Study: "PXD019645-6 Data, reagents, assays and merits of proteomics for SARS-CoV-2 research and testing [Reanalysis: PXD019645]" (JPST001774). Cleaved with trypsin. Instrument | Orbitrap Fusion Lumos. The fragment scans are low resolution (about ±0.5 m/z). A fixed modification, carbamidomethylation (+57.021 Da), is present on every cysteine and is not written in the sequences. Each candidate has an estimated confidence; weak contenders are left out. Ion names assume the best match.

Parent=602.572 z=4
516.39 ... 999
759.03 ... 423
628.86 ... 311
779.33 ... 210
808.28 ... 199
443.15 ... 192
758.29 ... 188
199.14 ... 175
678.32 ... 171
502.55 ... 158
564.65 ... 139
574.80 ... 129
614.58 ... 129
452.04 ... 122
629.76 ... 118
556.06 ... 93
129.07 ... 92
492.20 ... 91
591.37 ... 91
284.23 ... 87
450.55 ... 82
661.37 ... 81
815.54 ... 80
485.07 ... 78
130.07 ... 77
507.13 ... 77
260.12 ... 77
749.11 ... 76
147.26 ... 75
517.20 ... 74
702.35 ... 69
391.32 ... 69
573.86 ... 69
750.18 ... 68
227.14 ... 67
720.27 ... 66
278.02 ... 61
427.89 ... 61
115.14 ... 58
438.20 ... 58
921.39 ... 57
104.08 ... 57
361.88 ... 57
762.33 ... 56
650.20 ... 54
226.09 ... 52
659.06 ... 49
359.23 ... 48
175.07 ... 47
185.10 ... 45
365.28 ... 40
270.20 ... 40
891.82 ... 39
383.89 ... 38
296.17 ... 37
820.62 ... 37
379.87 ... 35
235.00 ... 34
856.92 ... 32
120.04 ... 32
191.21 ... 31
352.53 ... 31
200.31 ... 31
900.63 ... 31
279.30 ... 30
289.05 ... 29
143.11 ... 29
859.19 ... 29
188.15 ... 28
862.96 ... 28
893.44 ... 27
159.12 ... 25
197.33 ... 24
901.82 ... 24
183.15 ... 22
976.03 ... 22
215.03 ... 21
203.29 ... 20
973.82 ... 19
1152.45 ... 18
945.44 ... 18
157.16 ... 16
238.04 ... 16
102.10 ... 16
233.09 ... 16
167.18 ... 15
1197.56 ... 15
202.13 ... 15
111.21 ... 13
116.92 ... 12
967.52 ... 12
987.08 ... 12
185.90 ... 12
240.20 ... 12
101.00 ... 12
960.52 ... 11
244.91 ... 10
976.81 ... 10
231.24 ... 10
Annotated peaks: y2 278.02; y3 391.32; y4 492.20; y5 591.37; y6 678.32; y7 779.33; b5 702.35; b7++ 452.04; b8++ 516.39; b9++ 564.65; b10++ 628.86; b13++ 758.29; y2-H2O 260.12; y6-NH3 661.37; y7-NH3 762.33; b3-NH3 443.15; a1 or y1-H2O 129.07; M immonium 104.08; F immonium 120.04
Top candidate: RRFELLSEPQSGDLTSVTLMK (0.99)
Modified residues: none; Elemental formula: C104H175N29O34S; Monoisotopic mass: 2406.2577 Da; Explained intensity: 43%; Cleavages seen: 12 of 20; Observed mass: 2406.259 Da